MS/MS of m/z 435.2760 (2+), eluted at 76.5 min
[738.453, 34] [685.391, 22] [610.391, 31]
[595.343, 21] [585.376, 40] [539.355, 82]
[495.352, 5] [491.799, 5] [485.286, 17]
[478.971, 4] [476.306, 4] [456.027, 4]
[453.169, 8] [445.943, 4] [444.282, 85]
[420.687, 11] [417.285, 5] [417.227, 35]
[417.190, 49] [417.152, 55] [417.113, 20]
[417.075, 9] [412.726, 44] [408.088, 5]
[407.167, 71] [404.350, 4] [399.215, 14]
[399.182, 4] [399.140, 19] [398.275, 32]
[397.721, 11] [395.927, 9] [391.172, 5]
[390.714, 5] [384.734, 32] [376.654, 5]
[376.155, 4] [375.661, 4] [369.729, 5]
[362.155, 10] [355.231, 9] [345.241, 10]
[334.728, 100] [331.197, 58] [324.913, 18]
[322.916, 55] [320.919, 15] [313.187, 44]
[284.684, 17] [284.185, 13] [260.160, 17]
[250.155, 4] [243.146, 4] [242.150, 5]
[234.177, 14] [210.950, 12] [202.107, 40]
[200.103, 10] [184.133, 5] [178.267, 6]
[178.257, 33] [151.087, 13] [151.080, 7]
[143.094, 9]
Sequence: AQLILAQI
Probability: 99%
Mods: none
Molecular formula: C40H72N10O11
Explained intensity: 28%
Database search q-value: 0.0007
Order not fixed by the main ion series: A1-Q2
Peak labels: [(200.103, "b2"), (242.150, "y2-H2O"), (260.160, "y2"), (313.187, "b3"), (331.197, "y3"), (355.231, "internal QLI"), (444.282, "y4"), (539.355, "b5"), (610.391, "b6"), (738.453, "b7")]

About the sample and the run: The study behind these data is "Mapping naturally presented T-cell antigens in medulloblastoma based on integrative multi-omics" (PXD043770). Organism of origin: Homo sapiens. Conditions of this sample: material: brain tumor tissue; clinical group: medulloblastoma; extract: HLA class I immunoprecipitation (W6/32). No enzymatic digestion preceded the measurement of these peptides. Instrument: Orbitrap Fusion Lumos; fragmentation: CID.